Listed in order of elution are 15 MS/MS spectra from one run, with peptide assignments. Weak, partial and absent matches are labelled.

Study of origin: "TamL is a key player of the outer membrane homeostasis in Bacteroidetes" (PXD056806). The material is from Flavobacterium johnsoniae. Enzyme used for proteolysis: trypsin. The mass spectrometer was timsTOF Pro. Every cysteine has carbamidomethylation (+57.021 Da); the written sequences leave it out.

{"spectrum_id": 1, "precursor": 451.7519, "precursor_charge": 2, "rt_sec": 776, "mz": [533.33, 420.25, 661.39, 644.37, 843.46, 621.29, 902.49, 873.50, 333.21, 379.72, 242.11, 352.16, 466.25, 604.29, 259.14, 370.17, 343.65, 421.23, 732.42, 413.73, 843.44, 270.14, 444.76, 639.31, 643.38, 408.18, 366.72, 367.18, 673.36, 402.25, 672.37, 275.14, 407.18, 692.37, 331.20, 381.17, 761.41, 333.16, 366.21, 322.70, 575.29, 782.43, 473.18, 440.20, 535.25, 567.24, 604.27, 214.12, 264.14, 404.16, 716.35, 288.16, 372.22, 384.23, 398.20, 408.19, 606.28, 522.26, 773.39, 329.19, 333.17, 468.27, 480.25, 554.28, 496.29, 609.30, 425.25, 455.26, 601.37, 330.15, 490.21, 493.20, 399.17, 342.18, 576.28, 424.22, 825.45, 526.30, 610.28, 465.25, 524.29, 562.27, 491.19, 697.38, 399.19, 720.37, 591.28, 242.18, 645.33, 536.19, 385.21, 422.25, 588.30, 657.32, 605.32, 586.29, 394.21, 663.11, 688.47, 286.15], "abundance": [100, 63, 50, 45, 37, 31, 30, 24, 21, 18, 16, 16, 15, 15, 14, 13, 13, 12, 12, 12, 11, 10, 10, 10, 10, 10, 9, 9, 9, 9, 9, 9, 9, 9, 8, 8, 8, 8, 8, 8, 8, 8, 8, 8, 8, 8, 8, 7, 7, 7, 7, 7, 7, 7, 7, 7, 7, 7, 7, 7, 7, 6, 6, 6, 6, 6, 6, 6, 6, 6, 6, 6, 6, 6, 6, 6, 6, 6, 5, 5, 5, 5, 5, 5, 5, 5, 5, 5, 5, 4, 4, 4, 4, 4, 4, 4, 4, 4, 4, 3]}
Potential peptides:
1. ST[Dehydrated]AQLSSVK: low, 55%
2. S[Dehydrated]TAQLSSVK: very low, 35%
The site of the modification is ambiguous.
Protein match: Iron complex outermembrane recepter protein (SAMN05444388_10520, A0A1M5NI94) | Residues: 318-326 | Precursor neutral mass: 901.489 Da
Peak identities (top candidate):
333.21 → y3
420.25 → y4
533.33 → y5
661.39 → y6
331.20 → y6++
732.42 → y7
366.72 → y7++
242.11 → b3
370.17 → b4
657.32 → b7
643.38 → y6-H2O
644.37 → y6-NH3
352.16 → b4-H2O
465.25 → b5-H2O
639.31 → b7-H2O
214.12 → a3
342.18 → a4
902.49 → precursor
288.16 → LSS internal

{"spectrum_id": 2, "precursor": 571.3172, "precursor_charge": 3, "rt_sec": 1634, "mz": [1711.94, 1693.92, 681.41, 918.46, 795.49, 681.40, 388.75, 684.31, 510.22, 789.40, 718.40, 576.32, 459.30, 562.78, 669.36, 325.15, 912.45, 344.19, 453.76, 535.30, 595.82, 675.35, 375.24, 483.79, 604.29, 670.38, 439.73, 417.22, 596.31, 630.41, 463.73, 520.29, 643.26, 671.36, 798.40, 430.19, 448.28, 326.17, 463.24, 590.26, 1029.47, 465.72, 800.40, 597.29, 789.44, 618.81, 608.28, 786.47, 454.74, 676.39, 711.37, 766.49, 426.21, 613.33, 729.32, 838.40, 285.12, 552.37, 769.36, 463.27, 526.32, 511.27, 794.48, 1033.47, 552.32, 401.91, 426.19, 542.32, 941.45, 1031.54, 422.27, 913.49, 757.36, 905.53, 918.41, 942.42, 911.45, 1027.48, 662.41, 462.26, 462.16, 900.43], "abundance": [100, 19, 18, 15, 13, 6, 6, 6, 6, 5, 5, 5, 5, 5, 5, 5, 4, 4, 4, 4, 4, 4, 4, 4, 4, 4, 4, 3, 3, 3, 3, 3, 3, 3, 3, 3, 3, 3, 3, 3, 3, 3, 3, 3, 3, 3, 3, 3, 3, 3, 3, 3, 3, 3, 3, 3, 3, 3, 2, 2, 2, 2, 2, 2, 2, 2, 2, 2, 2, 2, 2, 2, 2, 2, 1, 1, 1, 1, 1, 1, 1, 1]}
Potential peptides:
1. EGRPIKIENN[Deamidated]TIAGAK: low, 60%
2. EGRPIKIEN[Deamidated]NTIAGAK: very low, 10%
The site of the modification is ambiguous.
Precursor neutral mass: 1710.930 Da
Peak identities (top candidate):
459.30 → y5
675.35 → y7
789.40 → y8
918.46 → y9
1031.54 → y10
681.40 → b6
794.48 → b7
462.26 → b8++
542.32 → y6-H2O
900.43 → y9-H2O
676.39 → y13-H2O++
535.30 → b5-H2O
388.75 → b7-H2O++
905.53 → b8-H2O
453.76 → b8-NH3++
618.81 → b11-NH3++
766.49 → a7

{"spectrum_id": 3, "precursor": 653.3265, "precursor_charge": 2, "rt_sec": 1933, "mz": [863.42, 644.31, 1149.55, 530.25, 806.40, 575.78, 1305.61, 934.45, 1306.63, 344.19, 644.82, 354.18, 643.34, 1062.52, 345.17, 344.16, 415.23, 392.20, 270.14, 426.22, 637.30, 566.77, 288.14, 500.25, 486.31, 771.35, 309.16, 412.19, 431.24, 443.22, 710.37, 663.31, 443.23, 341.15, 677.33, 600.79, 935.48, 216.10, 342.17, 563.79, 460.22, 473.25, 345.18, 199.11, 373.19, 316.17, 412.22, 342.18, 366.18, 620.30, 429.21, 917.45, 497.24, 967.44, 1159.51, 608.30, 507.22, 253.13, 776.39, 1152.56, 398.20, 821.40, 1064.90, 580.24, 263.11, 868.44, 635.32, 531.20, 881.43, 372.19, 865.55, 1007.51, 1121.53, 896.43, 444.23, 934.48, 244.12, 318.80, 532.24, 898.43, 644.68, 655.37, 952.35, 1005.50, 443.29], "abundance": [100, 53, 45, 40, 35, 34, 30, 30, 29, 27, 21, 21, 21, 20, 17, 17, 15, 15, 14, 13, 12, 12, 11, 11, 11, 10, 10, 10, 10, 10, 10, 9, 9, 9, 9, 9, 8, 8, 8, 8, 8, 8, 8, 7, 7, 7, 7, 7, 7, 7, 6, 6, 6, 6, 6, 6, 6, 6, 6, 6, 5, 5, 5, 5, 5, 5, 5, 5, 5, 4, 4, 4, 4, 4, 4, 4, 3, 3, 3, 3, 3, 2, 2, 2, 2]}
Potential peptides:
1. GVSGAAGYIADNT[Dehydrated]K: medium, 75%
2. GVSGAAGYIAD[Dehydrated]NTK: very low, 10%
The site of the modification is ambiguous.
Protein match: Susd and RagB outer membrane lipoprotein (SAMN05444388_10227, A0A1M5IBB6) | Residues: 387-400 | Precursor neutral mass: 1304.638 Da
Peak identities (top candidate):
344.19 → y3
530.25 → y5
643.34 → y6
806.40 → y7
863.42 → y8
934.45 → y9
1005.50 → y10
1062.52 → y11
1149.55 → y12
372.19 → b5
443.23 → b6
500.25 → b7
663.31 → b8
776.39 → b9
917.45 → y9-NH3
566.77 → y12-NH3++
354.18 → b5-H2O
415.23 → a6
635.32 → a8
644.82 → precursor-NH3++
216.10 → SGA internal

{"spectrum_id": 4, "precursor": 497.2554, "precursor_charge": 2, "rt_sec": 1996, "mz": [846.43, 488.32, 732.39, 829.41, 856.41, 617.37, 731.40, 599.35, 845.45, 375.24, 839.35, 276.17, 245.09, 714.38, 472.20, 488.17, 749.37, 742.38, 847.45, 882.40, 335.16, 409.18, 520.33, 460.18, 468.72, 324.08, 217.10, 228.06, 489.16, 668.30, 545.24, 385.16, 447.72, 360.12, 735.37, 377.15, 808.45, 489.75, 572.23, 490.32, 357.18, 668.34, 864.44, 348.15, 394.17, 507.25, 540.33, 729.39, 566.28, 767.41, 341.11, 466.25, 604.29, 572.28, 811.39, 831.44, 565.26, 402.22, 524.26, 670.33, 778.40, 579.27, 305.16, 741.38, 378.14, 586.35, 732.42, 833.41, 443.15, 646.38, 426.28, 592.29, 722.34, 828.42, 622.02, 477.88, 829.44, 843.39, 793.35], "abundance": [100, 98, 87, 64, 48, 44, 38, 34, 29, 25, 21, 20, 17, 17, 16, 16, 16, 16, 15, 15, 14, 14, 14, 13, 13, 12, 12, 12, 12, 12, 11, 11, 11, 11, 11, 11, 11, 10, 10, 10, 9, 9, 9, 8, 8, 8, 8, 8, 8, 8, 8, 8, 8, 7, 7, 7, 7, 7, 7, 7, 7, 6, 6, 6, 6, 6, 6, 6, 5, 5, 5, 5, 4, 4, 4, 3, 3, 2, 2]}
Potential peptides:
1. FNDQ[Deamidated]LVTR: high, 98%
Protein match: Small ribosomal subunit protein uS7 (rpsG, A5FMY4) | Residues: 17-24 | Precursor neutral mass: 992.496 Da
Peak identities:
276.17 → y2
375.24 → y3
488.32 → y4
617.37 → y5
732.39 → y6
846.43 → y7
377.15 → b3
599.35 → y5-H2O
714.38 → y6-H2O
828.42 → y7-H2O
829.41 → y7-NH3
245.09 → b2-NH3
360.12 → b3-NH3
488.17 → b4-H2O
489.16 → b4-NH3
472.20 → NDQ[Deamidated]L internal

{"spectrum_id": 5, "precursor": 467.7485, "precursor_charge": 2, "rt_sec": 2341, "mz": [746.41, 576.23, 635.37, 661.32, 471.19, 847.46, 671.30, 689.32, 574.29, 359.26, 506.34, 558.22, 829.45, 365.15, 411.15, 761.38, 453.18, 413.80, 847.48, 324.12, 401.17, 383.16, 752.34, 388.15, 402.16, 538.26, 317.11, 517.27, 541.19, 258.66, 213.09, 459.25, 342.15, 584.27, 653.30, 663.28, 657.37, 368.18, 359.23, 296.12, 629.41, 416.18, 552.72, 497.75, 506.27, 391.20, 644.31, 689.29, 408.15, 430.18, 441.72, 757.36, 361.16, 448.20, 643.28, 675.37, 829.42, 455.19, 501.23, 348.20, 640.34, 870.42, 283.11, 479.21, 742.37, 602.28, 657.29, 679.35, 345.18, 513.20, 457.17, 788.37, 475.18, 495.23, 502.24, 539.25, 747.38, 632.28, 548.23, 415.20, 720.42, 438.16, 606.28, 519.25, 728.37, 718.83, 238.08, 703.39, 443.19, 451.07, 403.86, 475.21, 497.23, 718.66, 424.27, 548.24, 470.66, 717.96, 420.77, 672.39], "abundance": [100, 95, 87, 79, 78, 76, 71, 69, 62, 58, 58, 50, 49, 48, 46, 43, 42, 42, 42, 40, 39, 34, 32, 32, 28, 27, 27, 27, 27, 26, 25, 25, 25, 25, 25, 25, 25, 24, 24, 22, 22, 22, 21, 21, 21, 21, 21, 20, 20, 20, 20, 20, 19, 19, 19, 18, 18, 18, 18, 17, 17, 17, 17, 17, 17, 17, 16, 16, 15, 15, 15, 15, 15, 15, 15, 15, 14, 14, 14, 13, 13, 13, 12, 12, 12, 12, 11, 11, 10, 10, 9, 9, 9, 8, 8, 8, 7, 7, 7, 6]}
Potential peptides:
1. SET[Dehydrated]EFLVK: low, 55%
2. SE[Dehydrated]TEFLVK: very low, 25%
3. S[Dehydrated]ETEFLVK: very low, 10%
The site of the modification is ambiguous.
Protein match: Hypothetical lipoprotein (Fjoh_3417, A5FEE3) | Residues: 126-133 | Precursor neutral mass: 933.482 Da
Peak identities (top candidate):
359.26 → y3
506.34 → y4
635.37 → y5
847.46 → y7
576.23 → b5
689.32 → b6
788.37 → b7
829.45 → y7-H2O
411.15 → b4-H2O
558.22 → b5-H2O
671.30 → b6-H2O
548.23 → a5
661.32 → a6

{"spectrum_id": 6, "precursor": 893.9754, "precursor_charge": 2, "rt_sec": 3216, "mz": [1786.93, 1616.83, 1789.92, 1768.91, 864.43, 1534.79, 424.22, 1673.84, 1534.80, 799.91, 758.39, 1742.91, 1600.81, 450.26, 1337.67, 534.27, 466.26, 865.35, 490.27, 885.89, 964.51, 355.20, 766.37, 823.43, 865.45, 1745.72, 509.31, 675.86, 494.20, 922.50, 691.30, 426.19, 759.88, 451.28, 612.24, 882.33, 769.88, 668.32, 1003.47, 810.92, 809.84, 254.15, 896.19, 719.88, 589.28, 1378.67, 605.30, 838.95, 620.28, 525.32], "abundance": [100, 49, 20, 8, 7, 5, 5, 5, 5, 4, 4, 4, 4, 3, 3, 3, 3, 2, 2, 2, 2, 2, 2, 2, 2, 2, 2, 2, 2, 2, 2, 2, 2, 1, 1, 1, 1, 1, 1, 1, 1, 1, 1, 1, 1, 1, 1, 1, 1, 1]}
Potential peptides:
1. IGT[Dehydrated]PVGSQTVVDANGYVK: low, 45%
2. IGTPVGSQT[Dehydrated]VVDANGYVK: very low, 20%
3. IGTPVGS[Dehydrated]QTVVDANGYVK: very low, 10%
The site of the modification is ambiguous.
Precursor neutral mass: 1785.936 Da
Peak identities (top candidate):
466.26 → y4
766.37 → y7
865.45 → y8
964.51 → y9
1337.67 → y13
1616.83 → y16
1673.84 → y17
254.15 → b3
450.26 → b5
823.43 → b9
922.50 → b10
1378.67 → b15
758.39 → y15-H2O++
799.91 → y16-H2O++
1786.93 → precursor

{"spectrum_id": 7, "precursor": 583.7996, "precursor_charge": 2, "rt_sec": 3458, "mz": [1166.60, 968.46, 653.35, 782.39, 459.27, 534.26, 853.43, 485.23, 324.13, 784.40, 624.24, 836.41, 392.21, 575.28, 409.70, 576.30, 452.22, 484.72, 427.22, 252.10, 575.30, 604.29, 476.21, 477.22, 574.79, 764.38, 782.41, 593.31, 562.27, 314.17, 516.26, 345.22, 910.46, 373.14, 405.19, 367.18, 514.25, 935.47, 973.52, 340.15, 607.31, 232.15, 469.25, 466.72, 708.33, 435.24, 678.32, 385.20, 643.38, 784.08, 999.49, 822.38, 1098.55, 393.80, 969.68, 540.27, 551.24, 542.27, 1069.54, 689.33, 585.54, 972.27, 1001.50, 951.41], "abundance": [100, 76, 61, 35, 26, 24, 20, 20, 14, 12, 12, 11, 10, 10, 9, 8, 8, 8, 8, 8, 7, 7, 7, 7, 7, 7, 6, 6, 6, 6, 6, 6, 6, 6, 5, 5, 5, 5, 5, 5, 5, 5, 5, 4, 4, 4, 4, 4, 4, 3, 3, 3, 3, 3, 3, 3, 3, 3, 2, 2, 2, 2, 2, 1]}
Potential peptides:
1. VVDAEGHNLGR: high, 99%
Protein match: Large ribosomal subunit protein uL13 (rplM, A0A1M5GAA6) | Residues: 22-32 | Precursor neutral mass: 1165.585 Da
Peak identities:
345.22 → y3
459.27 → y4
653.35 → y6
782.39 → y7
853.43 → y8
427.22 → y8++
968.46 → y9
484.72 → y9++
534.26 → y10++
314.17 → b3
385.20 → b4
514.25 → b5
708.33 → b7
822.38 → b8
935.47 → b9
764.38 → y7-H2O
836.41 → y8-NH3
476.21 → y9-NH3++
574.79 → precursor-H2O++
575.28 → precursor-NH3++
1166.60 → precursor
324.13 → EGH internal
373.14 → DAEG internal

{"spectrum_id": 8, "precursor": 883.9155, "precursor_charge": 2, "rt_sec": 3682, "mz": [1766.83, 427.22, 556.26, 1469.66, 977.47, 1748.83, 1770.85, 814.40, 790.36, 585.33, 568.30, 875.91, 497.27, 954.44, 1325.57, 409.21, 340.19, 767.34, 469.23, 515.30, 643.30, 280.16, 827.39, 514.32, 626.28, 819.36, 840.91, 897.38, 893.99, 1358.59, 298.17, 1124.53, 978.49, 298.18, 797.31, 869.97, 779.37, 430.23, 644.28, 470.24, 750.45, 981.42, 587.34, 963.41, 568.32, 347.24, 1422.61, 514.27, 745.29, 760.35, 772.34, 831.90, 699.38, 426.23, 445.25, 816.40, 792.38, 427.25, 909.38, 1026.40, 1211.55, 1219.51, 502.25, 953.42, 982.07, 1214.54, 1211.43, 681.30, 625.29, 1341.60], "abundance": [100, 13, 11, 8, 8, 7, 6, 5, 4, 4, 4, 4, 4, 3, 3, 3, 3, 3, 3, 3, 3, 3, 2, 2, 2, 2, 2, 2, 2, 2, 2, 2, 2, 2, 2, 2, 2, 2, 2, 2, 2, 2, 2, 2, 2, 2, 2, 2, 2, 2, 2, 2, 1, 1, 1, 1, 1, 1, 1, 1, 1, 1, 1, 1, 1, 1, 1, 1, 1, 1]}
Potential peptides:
1. SPIEESFYDNAANLS[Dehydrated]K: medium, 75%
Precursor neutral mass: 1765.816 Da
Peak identities:
585.33 → y6
699.38 → y7
814.40 → y8
977.47 → y9
1124.53 → y10
1211.55 → y11
1469.66 → y13
298.18 → b3
427.22 → b4
556.26 → b5
643.30 → b6
790.36 → b7
953.42 → b8
426.23 → y4-NH3
497.27 → y5-NH3
568.30 → y6-NH3
831.90 → y15-NH3++
280.16 → b3-H2O
409.21 → b4-H2O
625.29 → b6-H2O
772.34 → b7-H2O
1766.83 → precursor
469.23 → PIEE internal

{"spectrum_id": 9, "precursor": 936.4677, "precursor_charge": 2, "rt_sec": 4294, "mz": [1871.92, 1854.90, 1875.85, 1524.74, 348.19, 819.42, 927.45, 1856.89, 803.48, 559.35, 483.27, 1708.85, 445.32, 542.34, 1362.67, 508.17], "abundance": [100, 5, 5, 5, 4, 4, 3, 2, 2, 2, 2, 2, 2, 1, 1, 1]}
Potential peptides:
1. YAIYNDDDVLMNAVKK: fairly high, 90%
Protein match: Quinol:cytochrome c oxidoreductase membrane protein (SAMN05444388_101278, A0A1M5G713) | Residues: 7-22 | Precursor neutral mass: 1870.921 Da
Peak identities:
445.32 → y4
559.35 → y5
803.48 → y7
1524.74 → y13
819.42 → y14++
1708.85 → y15
348.19 → b3
542.34 → y5-NH3
927.45 → precursor-H2O++
1871.92 → precursor

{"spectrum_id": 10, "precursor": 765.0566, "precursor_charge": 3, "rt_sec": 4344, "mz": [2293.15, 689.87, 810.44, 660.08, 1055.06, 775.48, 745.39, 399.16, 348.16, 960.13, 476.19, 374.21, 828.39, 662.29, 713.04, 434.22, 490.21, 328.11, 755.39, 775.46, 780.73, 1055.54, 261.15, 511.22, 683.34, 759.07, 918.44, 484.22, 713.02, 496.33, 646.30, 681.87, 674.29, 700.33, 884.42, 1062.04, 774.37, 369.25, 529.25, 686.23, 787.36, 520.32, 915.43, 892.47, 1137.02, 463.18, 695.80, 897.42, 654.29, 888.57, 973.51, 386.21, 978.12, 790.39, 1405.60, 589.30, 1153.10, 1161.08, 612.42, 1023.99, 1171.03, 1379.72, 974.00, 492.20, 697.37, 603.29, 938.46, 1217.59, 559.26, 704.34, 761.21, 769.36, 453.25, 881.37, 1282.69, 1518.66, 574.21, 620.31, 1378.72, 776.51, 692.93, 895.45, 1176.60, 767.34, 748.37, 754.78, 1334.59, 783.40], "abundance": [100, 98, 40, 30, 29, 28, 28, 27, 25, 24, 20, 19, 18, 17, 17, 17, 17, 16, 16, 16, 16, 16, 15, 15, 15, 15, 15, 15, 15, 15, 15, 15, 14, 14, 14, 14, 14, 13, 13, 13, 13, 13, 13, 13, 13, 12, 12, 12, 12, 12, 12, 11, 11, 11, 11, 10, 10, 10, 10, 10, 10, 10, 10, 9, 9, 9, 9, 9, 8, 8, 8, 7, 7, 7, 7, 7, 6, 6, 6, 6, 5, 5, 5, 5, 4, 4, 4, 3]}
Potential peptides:
1. SPYYYLQPN[Deamidated]DYIYVKPLR: medium, 80%
Precursor neutral mass: 2292.148 Da
Peak identities:
612.42 → y5
775.48 → y6
888.57 → y7
1378.72 → y11
689.87 → y11++
810.44 → y13++
973.51 → y15++
348.16 → b3
511.22 → b4
674.29 → b5
787.36 → b6
915.43 → b7
1405.60 → b11
1518.66 → b12
496.33 → y4-NH3
745.39 → y12-NH3++
769.36 → b6-H2O
897.42 → b7-H2O
2293.15 → precursor
328.11 → PN[Deamidated]D internal
700.33 → PYYYL internal
828.39 → PYYYLQ internal

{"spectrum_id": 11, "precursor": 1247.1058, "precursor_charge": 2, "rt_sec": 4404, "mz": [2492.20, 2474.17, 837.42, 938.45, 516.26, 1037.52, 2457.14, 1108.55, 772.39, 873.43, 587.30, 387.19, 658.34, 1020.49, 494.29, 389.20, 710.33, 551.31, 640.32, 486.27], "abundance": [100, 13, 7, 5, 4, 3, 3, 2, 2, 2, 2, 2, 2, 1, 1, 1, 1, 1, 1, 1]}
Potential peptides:
1. VTTDVAANTSNYFAVTGDNGSLFK as its M+1 isotope: fairly high, 90%
Protein match: Uncharacterized conserved protein (SAMN05444388_11022, A0A1M5SJA8) | Residues: 198-221 | Precursor neutral mass: 2492.197 Da (M+1 peak)
Peak identities:
551.31 → y5
837.42 → y8
938.45 → y9
1037.52 → y10
1108.55 → y11
516.26 → b5
587.30 → b6
658.34 → b7
772.39 → b8
873.43 → b9
1020.49 → y10-NH3
640.32 → b7-H2O
2492.20 → precursor
387.19 → TDVA internal

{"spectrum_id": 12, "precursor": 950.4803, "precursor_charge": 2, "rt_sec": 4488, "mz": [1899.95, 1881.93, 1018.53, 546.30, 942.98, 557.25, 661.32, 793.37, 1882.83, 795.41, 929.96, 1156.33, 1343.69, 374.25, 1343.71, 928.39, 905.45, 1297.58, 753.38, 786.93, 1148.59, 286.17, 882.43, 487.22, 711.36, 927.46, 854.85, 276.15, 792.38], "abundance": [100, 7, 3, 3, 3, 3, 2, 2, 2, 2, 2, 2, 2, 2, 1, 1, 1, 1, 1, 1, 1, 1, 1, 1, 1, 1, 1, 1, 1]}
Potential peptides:
1. EALENPVELLMN[Deamidated]GDAKR: fairly high, 90%
Precursor neutral mass: 1898.946 Da
Peak identities:
374.25 → y3
546.30 → y5
661.32 → y6
792.38 → y7
905.45 → y8
1018.53 → y9
1343.69 → y12
557.25 → b5
753.38 → b7
882.43 → b8
286.17 → a3
1899.95 → precursor

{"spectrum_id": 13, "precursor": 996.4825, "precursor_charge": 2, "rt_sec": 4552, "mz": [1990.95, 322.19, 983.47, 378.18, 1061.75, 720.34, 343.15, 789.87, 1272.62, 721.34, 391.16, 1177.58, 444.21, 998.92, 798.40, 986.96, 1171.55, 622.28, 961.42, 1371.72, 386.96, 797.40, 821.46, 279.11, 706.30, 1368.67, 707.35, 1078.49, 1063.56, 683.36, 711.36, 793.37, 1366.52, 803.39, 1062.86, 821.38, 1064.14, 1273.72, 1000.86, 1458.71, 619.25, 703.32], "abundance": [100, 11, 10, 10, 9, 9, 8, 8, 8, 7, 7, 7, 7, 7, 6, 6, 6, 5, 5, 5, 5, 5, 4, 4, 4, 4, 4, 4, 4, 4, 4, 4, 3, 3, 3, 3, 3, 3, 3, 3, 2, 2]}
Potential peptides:
1. FMVDQVTSTSVNFN[Deamidated]VFR: medium, 80%
Precursor neutral mass: 1990.950 Da
Peak identities:
322.19 → y2
683.36 → y5
797.40 → y6
1171.55 → y10
1272.62 → y11
1371.72 → y12
378.18 → b3
720.34 → b6
821.38 → b7
703.32 → b6-NH3
803.39 → b7-H2O
1078.49 → b10-H2O
444.21 → DQVT internal

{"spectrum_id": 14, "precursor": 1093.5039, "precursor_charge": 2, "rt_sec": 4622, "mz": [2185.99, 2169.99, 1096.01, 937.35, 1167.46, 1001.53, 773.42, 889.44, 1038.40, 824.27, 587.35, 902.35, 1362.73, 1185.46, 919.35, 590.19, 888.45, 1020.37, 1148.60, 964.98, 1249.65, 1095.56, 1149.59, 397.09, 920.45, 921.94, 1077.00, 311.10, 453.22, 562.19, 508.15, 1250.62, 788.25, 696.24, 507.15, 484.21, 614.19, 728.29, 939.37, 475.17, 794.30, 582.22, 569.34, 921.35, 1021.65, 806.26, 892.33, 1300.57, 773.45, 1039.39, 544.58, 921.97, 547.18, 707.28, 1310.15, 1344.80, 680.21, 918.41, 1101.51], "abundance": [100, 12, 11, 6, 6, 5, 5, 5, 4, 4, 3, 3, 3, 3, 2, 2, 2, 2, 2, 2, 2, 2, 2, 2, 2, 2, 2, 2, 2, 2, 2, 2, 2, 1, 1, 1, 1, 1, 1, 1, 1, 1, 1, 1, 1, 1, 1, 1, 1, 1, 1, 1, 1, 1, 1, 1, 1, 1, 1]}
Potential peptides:
1. N[Deamidated]SGSCTSEITFLDGEEGILR: fairly high, 90%
Protein match: Citrate synthase (SAMN05444388_103357, A0A1M5L6G4) | Residues: 48-67 | Precursor neutral mass: 2184.993 Da
Peak identities:
587.35 → y5
773.42 → y7
888.45 → y8
1001.53 → y9
1148.60 → y10
1249.65 → y11
1362.73 → y12
920.45 → y16++
507.15 → b5
824.27 → b8
937.35 → b9
1038.40 → b10
1185.46 → b11
569.34 → y5-H2O
590.19 → b6-H2O
806.26 → b8-H2O
919.35 → b9-H2O
1020.37 → b10-H2O
1167.46 → b11-H2O
2185.99 → precursor

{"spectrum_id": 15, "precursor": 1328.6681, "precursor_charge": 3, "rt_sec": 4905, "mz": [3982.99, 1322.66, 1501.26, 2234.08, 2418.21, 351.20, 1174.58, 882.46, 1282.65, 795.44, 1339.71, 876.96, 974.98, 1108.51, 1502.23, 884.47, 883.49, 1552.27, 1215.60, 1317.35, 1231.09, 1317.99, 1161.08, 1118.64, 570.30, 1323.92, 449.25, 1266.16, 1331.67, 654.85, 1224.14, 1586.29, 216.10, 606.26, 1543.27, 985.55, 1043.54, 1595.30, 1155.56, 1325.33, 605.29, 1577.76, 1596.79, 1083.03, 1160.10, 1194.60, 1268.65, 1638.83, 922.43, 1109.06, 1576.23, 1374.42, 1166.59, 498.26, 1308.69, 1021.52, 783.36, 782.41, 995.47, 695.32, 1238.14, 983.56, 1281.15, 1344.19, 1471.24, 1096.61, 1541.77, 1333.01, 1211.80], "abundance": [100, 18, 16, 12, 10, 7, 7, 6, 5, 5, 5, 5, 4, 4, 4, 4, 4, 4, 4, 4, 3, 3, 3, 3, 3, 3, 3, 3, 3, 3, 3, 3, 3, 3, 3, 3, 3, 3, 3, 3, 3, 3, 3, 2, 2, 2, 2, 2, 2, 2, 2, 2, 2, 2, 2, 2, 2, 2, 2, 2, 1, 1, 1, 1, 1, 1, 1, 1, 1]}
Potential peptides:
1. TTVTN[Deamidated]FGLAHVANVDPFYNTALAGSNPNLTSPLSFGFK: low, 50%
2. TTVTNFGLAHVAN[Deamidated]VDPFYNTALAGSNPNLTSPLSFGFK: very low, 20%
3. TTVTNFGLAHVANVDPFYNTALAGSNPN[Deamidated]LTSPLSFGFK: very low, 5%
The site of the modification is ambiguous.
Precursor neutral mass: 3982.982 Da
Peak identities (top candidate):
351.20 → y3
498.26 → y4
795.44 → y7
882.46 → y8
1096.61 → y10
1471.24 → y28++
1541.77 → b15
1638.83 → b16
974.98 → b18++
1174.58 → b22++
1501.26 → b29++
1595.30 → b31++
1109.06 → b21-H2O++
1543.27 → b30-NH3++
1586.29 → b31-H2O++
1322.66 → precursor-H2O+++